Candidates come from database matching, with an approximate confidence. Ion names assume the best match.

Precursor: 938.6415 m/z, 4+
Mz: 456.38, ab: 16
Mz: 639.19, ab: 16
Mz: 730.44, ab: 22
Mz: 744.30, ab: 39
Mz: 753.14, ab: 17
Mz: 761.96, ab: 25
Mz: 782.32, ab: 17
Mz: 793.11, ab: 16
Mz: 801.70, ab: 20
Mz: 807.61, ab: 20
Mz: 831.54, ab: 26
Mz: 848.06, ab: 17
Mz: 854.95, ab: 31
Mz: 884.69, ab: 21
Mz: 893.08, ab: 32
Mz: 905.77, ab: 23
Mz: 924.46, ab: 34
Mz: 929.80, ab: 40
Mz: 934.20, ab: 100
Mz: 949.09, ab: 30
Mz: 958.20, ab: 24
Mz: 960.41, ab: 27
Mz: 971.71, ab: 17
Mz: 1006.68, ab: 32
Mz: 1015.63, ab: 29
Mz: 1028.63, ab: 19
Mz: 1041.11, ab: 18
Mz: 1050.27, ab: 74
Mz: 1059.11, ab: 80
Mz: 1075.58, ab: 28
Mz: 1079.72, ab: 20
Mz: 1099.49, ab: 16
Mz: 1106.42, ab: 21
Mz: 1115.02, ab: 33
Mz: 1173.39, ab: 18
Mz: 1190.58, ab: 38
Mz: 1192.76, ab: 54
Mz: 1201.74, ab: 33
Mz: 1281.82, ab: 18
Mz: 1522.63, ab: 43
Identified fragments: y(15)^2 (958.20), y(15)^3 (639.19), y(16)^2 (1015.63), y(17)^2 (1059.11), y(18)^3 (744.30), y(19)^2 (1173.39), y(20)^2 (1201.74), y(20)^3 (801.70), y(21)^2 (1281.82), y(21)^3 (854.95), y(22)^3 (893.08), y(27)^3 (1099.49), b(4) (456.38), b(6) (730.44), b(7) (831.54), b(8) (960.41), b(9) (1075.58), b(10) (1190.58), b(13) (1522.63), b(13)^2 (761.96), y(15)-H2O^2 (949.09), y(20)-H2O^2 (1192.76), precursor-H2O^4 (934.20)
Peptide: SRLVC(cam)NTEDDC(cam)GDLSDEAEC(cam)ENERPPPC(cam)RDR
P(correct): 99%
Monoisotopic mass: 3750.5363 Da
Precursor mass error: +0.2 ppm
Intensity explained: 64%
Cleavages seen: 12 of 30
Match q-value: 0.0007
Source protein: Complement component C9 (C9, A0ABM5FU52)
Species: Pogona vitticeps
Measured neutral mass: 3750.537 Da

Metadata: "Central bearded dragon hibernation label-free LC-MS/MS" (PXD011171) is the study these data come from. The sample was taken from Pogona vitticeps. Cleaved with trypsin. The experiment used Orbitrap Fusion Lumos as its mass spectrometer. Fragment tolerance: 0.5 m/z.